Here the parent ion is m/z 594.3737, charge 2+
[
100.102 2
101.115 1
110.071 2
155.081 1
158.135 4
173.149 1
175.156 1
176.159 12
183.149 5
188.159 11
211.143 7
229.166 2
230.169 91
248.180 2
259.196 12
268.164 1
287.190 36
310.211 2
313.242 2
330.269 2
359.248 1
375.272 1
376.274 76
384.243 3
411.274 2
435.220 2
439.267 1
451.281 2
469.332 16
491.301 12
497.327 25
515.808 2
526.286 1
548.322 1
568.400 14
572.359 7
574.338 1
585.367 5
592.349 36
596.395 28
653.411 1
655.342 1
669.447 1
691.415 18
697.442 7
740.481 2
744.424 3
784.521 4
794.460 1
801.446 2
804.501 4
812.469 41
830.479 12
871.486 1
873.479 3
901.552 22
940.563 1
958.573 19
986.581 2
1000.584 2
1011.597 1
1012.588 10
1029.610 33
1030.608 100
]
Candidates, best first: {"(+229.16)-GPLVTDK(+229.16)": "99%"}
Modified residues: a TMT 6/10/11-plex tag on the N-terminus and a TMT 6/10/11-plex tag on K7
Chemical formula: C48[13C]8H96N10[15N]2O15
Mass error: +0.1 ppm
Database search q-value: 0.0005
Organism: Nematostella vectensis
Matched peaks: 230.169 intact tag, 376.274 y1, 812.469 b6, 592.349 y3, 287.190 b1, 596.395 b4, 497.327 b3, 901.552 y6, 691.415 y4, 469.332 a3, 568.400 a4, 491.301 y2, 259.196 a1, 697.442 b5, 211.143 int. PL, 183.149 int. PL-CO, 585.367 parent-H2O 2+, 804.501 y5, 384.243 b2, 451.281 y6 2+, 310.211 int. PLV, 526.286 int. PLVTD, 669.447 a5, 574.338 y3-H2O, 794.460 b6-H2O, 359.248 y1-NH3

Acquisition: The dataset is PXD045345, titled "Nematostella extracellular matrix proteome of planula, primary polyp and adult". The sample was prepared from Nematostella vectensis. Recorded for this sample: material: decellularized mesoglea (extracellular matrix). Digestion protease: trypsin. Instrument: Q Exactive.